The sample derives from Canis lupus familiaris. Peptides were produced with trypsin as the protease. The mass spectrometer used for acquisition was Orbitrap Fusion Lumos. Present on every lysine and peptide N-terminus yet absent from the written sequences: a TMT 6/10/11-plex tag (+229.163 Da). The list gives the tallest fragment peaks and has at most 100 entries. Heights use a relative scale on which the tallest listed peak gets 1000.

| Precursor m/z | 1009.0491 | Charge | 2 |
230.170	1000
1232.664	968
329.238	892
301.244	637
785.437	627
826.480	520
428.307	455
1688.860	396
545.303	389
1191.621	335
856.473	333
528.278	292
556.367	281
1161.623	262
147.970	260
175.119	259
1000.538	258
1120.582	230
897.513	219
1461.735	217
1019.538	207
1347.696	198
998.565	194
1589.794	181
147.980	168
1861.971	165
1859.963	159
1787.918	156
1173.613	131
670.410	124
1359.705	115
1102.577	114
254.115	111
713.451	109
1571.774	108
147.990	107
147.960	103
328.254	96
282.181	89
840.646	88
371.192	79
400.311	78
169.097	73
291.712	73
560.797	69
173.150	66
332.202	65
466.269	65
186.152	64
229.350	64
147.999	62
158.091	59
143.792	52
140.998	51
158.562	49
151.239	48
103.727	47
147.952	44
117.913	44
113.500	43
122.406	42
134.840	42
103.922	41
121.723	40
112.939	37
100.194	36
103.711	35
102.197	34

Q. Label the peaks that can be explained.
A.
230.17 tag ion
1232.66 y12
329.24 b1
301.24 a1
785.44 b5
826.48 y8
428.31 b2
1688.86 y16
545.30 y5
1191.62 b9
856.47 b6
528.28 y5-NH3
556.37 b3
1161.62 y11
175.12 y1
1000.54 precursor-NH3^2
1120.58 b8
897.51 y9
1461.74 y14
1019.54 b7
1347.70 y13
998.57 y10
1589.79 y15
1173.61 b9-H2O
670.41 b4
1359.71 b11
1102.58 b8-H2O
1571.77 y15-H2O
282.18 internal PAL
371.19 internal PSSV
400.31 a2
169.10 internal AP
466.27 internal PALPS
158.09 y1-NH3

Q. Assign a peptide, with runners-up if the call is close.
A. VVQNDAYTAPALPSSVR [99%]

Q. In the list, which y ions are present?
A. y1, y5, y8, y9, y10, y11, y12, y13, y14, y15 and y16.